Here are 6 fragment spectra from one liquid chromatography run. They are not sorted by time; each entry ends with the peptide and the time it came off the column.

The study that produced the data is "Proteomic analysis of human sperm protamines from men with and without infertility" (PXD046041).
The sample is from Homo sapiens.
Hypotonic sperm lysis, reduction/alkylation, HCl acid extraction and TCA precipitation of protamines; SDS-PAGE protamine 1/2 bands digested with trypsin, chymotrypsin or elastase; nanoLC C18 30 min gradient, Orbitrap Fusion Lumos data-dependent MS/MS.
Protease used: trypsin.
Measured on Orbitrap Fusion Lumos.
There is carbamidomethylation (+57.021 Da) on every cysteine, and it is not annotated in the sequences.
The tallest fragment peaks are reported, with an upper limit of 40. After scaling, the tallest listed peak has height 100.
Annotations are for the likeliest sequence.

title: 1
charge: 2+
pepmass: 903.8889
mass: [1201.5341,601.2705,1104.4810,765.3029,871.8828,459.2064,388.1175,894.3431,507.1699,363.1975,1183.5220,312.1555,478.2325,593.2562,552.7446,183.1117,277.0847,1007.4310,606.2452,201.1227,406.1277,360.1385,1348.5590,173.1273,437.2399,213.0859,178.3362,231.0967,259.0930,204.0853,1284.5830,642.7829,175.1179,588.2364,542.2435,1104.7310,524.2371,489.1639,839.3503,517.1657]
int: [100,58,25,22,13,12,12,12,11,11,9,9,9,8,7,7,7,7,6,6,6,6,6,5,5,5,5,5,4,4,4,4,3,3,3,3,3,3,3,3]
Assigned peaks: 175.1179 -> y1 +R, 363.1975 -> y3 +TS, 478.2325 -> y4 +D, 593.2562 -> y5 +D, 765.3029 -> y7 +GD, 894.3431 -> y8 +E, 1007.4310 -> y9 +L, 1104.4810 -> y10 +P, 552.7446 -> y10²⁺, 1201.5341 -> y11 +P, 601.2705 -> y11²⁺, 1348.5590 -> y12 +M[+15.9949], 201.1227 -> b2 +VT, 459.2064 -> b4 +EE, 606.2452 -> b5 +M[+15.9949], 1183.5220 -> y11-H2O, 183.1117 -> b2-H2O, 312.1555 -> b3-H2O, 542.2435 -> b5-CH4SO, 588.2364 -> b5-H2O, 173.1273 -> a2, 213.0859 -> int TE-H2O, 231.0967 -> int TE, 259.0930 -> int EE, 277.0847 -> int EM[+15.9949], 360.1385 -> int TEE, 388.1175 -> int EEM[+15.9949]-H2O, 406.1277 -> int EEM[+15.9949], 437.2399 -> int PPLE
Proposed peptide: VTEEM[+15.9949]PPLEGDDDTSR
Estimated confidence: 99%
Runners-up: none
Retention time: 16.2 min

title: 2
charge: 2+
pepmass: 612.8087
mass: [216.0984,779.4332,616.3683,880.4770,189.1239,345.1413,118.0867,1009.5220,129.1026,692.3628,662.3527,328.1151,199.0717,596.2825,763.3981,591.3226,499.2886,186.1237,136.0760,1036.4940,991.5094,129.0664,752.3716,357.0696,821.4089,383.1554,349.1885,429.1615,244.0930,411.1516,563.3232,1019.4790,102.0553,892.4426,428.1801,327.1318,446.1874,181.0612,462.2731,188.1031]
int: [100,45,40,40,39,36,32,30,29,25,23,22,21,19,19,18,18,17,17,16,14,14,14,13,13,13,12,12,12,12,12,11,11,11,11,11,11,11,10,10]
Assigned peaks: 118.0867 -> y1 +V, 189.1239 -> y2 +A, 616.3683 -> y6, 779.4332 -> y7 +Y, 880.4770 -> y8 +T, 1009.5220 -> y9 +E, 216.0984 -> b2 +TN, 345.1413 -> b3 +E, 446.1874 -> b4 +T, 1036.4940 -> b9, 991.5094 -> y9-H2O, 199.0717 -> b2-NH3, 327.1318 -> b3-H2O, 328.1151 -> b3-NH3, 428.1801 -> b4-H2O, 429.1615 -> b4-NH3, 1019.4790 -> b9-NH3, 188.1031 -> a2, 186.1237 -> int GK, 244.0930 -> int NE, 349.1885 -> int YGK, 462.2731 -> int YGKL, 102.0553 -> Imm-E, 136.0760 -> Imm-Y
Proposed peptide: TNETYGKLEAV
Estimated confidence: 99%
Runners-up: none
Retention time: 18.3 min

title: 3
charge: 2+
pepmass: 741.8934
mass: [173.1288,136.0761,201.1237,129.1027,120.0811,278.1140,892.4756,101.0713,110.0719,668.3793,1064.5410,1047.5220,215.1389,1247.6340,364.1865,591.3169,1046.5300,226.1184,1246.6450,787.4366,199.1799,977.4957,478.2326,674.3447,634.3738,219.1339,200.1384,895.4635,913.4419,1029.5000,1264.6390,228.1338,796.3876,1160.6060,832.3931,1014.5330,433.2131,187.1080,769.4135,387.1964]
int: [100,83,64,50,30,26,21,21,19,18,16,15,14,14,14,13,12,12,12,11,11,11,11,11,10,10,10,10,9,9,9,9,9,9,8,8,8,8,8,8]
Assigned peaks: 219.1339 -> y2 +IS, 634.3738 -> y6, 892.4756 -> y9 +GSN, 201.1237 -> b2 +SL, 364.1865 -> b3 +Y, 478.2326 -> b4 +N, 591.3169 -> b5 +L, 977.4957 -> b9, 1064.5410 -> b10 +S, 1264.6390 -> b12 +IS, 832.3931 -> b8-NH3, 1046.5300 -> b10-H2O, 1047.5220 -> b10-NH3, 1160.6060 -> b11-NH3, 1246.6450 -> b12-H2O, 1247.6340 -> b12-NH3, 173.1288 -> a2, 200.1384 -> int NL-CO, 228.1338 -> int NL, 278.1140 -> int YN, 387.1964 -> int GSNK, 136.0761 -> Imm-Y
Proposed peptide: SLYNLGSNKSISIS
Estimated confidence: 99%
Runners-up: none
Retention time: 21.6 min

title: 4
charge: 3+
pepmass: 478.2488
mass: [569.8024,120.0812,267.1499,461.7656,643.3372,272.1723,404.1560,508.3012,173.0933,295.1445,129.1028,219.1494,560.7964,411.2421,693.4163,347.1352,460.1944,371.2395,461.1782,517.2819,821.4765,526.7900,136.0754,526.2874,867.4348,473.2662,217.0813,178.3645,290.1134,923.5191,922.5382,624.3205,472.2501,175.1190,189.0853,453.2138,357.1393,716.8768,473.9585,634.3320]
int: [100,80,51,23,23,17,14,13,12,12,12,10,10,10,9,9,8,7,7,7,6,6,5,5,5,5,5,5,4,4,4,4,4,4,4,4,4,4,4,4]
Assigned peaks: 175.1190 -> y1 +R, 272.1723 -> y2 +P, 371.2395 -> y3 +V, 508.3012 -> y4 +H, 693.4163 -> y6 +GK, 821.4765 -> y8 +GA, 411.2421 -> y8²⁺, 461.7656 -> y9²⁺ +T, 526.2874 -> y10²⁺ +E, 569.8024 -> y11²⁺ +S, 643.3372 -> y12²⁺ +F, 295.1445 -> b2 +FF, 517.2819 -> y10-H2O²⁺, 560.7964 -> y11-H2O²⁺, 634.3320 -> y12-H2O²⁺, 267.1499 -> a2, 472.2501 -> precursor-H2O³⁺, 716.8768 -> precursor²⁺, 189.0853 -> int SE-CO, 217.0813 -> int SE, 120.0812 -> Imm-F, 526.7900 -> y10²⁺ 13C
Proposed peptide: FFSETGAGKHVPR
Estimated confidence: 99%
Runners-up: none
Retention time: 14.5 min

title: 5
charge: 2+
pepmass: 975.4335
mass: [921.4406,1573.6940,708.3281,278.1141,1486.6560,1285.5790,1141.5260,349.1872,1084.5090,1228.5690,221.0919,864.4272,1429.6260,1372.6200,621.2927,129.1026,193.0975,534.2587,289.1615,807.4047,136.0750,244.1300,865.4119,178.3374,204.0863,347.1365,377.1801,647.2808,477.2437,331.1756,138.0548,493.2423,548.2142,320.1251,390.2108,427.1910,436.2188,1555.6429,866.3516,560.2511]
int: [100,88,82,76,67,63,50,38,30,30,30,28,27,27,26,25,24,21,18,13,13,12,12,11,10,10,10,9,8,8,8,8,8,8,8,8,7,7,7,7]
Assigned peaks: 289.1615 -> y3 +GGR, 390.2108 -> y4 +T, 477.2437 -> y5 +S, 534.2587 -> y6 +G, 621.2927 -> y7 +S, 708.3281 -> y8 +S, 807.4047 -> y9 +V, 864.4272 -> y10 +G, 921.4406 -> y11 +G, 1084.5090 -> y12 +Y, 1141.5260 -> y13 +G, 1228.5690 -> y14 +S, 1285.5790 -> y15 +G, 1372.6200 -> y16 +S, 1429.6260 -> y17 +G, 1486.6560 -> y18 +G, 1573.6940 -> y19 +S, 221.0919 -> b2 +GY, 278.1141 -> b3 +G, 377.1801 -> b4 +V, 866.3516 -> b11, 1555.6429 -> y19-H2O, 560.2511 -> b7-H2O, 647.2808 -> b8-H2O, 193.0975 -> a2, 349.1872 -> a4, 244.1300 -> int GVS, 136.0750 -> Imm-Y
Proposed peptide: GYGVSGGSGSGYGGVSSGSTGGR
Estimated confidence: 99%
Runners-up: none
Retention time: 16.0 min

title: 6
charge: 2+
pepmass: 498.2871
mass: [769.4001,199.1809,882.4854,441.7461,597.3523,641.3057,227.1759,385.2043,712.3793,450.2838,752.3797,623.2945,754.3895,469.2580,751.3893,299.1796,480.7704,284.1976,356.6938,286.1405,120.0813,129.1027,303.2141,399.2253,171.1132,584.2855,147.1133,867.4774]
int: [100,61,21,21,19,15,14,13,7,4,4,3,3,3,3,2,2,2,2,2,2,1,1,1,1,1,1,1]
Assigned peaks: 147.1133 -> y1 +K, 303.2141 -> y2 +R, 450.2838 -> y3 +F, 597.3523 -> y4 +F, 299.1796 -> y4²⁺, 712.3793 -> y5 +D, 356.6938 -> y5²⁺, 769.4001 -> y6 +G, 385.2043 -> y6²⁺, 882.4854 -> y7 +L, 441.7461 -> y7²⁺, 227.1759 -> b2 +LL, 284.1976 -> b3 +G, 399.2253 -> b4 +D, 129.1027 -> y1-H2O, 751.3893 -> y6-H2O, 752.3797 -> y6-NH3, 199.1809 -> a2, 171.1132 -> int LG, 286.1405 -> int LGD, 120.0813 -> Imm-F
Proposed peptide: LLGDFFRK
Estimated confidence: 99%
Runners-up: none
Retention time: 21.3 min